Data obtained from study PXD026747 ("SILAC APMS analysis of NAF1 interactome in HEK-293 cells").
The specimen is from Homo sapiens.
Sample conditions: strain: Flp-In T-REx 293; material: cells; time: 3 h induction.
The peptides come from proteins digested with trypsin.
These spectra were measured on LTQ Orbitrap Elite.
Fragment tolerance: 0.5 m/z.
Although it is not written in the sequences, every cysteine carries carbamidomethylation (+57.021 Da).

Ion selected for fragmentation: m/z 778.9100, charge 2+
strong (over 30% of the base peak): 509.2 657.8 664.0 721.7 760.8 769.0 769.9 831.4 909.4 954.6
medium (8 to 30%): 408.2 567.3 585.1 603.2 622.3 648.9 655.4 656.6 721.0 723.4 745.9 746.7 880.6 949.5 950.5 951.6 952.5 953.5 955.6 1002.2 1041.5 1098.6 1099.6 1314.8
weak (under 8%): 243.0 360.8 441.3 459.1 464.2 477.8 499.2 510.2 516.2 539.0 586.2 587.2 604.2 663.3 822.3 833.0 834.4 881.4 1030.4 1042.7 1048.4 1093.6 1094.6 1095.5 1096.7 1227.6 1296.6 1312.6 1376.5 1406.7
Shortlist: no reliable match